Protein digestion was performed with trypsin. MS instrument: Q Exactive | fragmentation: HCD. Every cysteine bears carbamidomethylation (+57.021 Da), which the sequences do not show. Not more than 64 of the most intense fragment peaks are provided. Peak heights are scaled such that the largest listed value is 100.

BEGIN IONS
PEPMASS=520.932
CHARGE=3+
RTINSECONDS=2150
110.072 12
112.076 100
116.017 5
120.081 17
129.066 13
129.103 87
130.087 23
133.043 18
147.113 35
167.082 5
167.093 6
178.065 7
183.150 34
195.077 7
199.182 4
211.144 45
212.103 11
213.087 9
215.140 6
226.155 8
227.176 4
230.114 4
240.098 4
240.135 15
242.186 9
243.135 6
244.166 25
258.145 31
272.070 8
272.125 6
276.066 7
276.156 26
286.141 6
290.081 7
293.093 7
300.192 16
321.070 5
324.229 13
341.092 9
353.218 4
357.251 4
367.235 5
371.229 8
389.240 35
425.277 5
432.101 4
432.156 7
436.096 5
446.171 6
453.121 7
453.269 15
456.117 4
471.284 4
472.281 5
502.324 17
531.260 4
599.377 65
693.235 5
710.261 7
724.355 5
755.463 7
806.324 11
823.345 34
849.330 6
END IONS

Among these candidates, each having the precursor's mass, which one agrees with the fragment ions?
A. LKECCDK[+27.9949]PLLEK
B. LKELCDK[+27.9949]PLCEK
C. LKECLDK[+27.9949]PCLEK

Selected: A, LKECCDK[+27.9949]PLLEK. How many b and y ions match? 12 for A, 5 for B and 7 for C.

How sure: 90%
Annotated peaks:
129.103  y1-H2O
130.087  y1-NH3
133.043  imm. C(cam)
147.113  y1
242.186  b2
258.145  y2-H2O
276.156  y2
300.192  y5^2
324.229  PLL internal
353.218  b3-H2O
367.235  K[+27.9949]PL internal
371.229  b3
389.240  y3
432.156  CDK[+27.9949] internal
436.096  CCD internal
453.269  PLLE internal
502.324  y4
531.260  b4
599.377  y5
724.355  y11^2
755.463  y6
806.324  b6